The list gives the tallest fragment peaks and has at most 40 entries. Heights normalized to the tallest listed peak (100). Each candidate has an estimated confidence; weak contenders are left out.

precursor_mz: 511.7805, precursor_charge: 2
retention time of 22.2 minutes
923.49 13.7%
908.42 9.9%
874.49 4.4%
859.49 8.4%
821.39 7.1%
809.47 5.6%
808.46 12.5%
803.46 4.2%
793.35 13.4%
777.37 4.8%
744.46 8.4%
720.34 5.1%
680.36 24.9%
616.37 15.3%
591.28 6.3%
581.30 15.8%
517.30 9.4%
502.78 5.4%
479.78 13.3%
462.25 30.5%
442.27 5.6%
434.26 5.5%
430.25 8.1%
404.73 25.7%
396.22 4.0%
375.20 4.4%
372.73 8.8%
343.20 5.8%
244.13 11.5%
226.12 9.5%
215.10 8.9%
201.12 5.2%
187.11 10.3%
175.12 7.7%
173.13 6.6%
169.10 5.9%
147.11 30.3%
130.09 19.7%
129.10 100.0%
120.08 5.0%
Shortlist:
1. VDKVM[Oxidation]TSVK: 0.99
Elemental formula: C43H79N11O15S
Monoisotopic mass: 1021.5478 Da
Precursor mass error: -1.3 ppm
Share of listed intensity explained: 79%
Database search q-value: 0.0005
Protein: Complement component C9 (A0A8C4F532)
Measured neutral mass: 1021.546 Da
What each peak is:
923.49 13.7% = y8
908.42 9.9% = n/a
874.49 4.4% = n/a
859.49 8.4% = y8-CH4SO
821.39 7.1% = n/a
809.47 5.6% = n/a
808.46 12.5% = y7
803.46 4.2% = n/a
793.35 13.4% = n/a
777.37 4.8% = n/a
744.46 8.4% = y7-CH4SO
720.34 5.1% = n/a
680.36 24.9% = y6
616.37 15.3% = y6-CH4SO
591.28 6.3% = n/a
581.30 15.8% = y5
517.30 9.4% = y5-CH4SO
502.78 5.4% = parent-H2O^2
479.78 13.3% = parent-CH4SO^2
462.25 30.5% = y8^2
442.27 5.6% = b4
434.26 5.5% = y4
430.25 8.1% = y8-CH4SO^2
404.73 25.7% = y7^2
396.22 4.0% = y7-NH3^2
375.20 4.4% = n/a
372.73 8.8% = y7-CH4SO^2
343.20 5.8% = b3
244.13 11.5% = int DK
226.12 9.5% = n/a
215.10 8.9% = b2
201.12 5.2% = n/a
187.11 10.3% = a2
175.12 7.7% = n/a
173.13 6.6% = n/a
169.10 5.9% = n/a
147.11 30.3% = y1
130.09 19.7% = y1-NH3
129.10 100.0% = y1-H2O
120.08 5.0% = n/a

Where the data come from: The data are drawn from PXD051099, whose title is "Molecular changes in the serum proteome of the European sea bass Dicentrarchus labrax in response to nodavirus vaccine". The sample analysed here came from Dicentrarchus labrax. Experimental condition: material: blood serum. The enzyme used for digestion was trypsin. Recorded on Orbitrap Exploris 480.